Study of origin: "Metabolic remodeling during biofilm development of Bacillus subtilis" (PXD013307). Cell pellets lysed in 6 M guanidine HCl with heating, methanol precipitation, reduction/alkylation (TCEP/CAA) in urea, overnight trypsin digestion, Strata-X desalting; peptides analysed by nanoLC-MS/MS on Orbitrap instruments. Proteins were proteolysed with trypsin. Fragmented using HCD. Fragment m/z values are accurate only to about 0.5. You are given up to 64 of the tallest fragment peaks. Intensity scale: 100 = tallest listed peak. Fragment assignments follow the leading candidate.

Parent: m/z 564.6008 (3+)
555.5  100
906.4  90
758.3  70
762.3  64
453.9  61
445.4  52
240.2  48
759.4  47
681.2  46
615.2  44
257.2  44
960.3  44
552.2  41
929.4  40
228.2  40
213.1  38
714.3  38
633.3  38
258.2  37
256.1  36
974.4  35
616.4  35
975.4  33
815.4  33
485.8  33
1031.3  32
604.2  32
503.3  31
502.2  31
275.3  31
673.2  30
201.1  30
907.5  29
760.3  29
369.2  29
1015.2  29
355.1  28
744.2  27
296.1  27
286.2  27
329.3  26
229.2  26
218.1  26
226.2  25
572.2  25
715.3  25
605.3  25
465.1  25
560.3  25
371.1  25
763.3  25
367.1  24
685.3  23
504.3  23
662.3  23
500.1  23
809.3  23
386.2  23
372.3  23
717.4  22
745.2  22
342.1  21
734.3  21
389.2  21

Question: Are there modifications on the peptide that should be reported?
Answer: No, none.

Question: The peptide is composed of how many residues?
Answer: A total of 14 residues.

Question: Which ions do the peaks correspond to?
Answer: 906.4 [y7]; 453.9 [y7++]; 681.2 [y5]; 552.2 [y4]; 201.1 [b2]; 907.5 [y7 isotope]; 572.2 [b5]; 371.1 [y3-H2O]; 685.3 [b6]; 809.3 [y6]; 389.2 [y3]

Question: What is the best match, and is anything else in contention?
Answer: AEQENITPQEYVDR (confidence 99%)

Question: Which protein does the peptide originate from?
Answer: Methionine--tRNA ligase (metG, P37465), residues 63 to 76.

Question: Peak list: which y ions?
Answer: y3, y4, y5, y6 and y7.